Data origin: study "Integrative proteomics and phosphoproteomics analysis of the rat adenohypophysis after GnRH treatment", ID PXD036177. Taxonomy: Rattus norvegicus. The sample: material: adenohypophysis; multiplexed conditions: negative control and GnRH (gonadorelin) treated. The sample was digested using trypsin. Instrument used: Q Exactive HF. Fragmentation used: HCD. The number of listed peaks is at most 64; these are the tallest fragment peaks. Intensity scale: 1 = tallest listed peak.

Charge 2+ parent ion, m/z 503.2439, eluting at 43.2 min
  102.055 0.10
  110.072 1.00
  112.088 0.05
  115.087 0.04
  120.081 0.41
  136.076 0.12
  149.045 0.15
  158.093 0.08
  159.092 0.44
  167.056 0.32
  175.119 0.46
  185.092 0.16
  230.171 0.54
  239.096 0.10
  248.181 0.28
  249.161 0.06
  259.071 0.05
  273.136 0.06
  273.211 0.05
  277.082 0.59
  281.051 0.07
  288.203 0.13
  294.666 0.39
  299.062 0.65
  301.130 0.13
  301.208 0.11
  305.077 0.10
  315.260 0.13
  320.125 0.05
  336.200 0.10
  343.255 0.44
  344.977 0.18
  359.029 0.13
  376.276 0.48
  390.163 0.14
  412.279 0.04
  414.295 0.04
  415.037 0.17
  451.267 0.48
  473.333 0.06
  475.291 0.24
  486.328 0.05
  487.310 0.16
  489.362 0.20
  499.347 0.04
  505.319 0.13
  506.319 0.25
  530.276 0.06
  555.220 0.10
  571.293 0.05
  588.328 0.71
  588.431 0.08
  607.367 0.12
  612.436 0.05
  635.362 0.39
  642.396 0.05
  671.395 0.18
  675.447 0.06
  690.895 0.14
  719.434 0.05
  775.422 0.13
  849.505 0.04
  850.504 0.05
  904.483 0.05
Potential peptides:
1. (+42.01)-M(+15.99)DIHYLR	probable
Formula: C44H68N12O13S
Precursor mass error: -1.7 ppm
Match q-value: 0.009
Protein match: CCR4-NOT transcription complex subunit 2 (Cnot2, A6IGN2)
Protein's organism: Rattus norvegicus
Measured neutral mass: 1004.473 Da
Fragment matches: 175.119 y(1) +R; 288.203 y(2) +L; 451.267 y(3) +Y; 588.328 y(4) +H; 294.666 y(4)++; 305.077 b(2) +(+42.01)-M(+15.99)D; 555.220 b(4) +IH; 158.093 y(1)-NH3; 277.082 a(2); 110.072 imm H; 112.088 imm R-NH3; 136.076 imm Y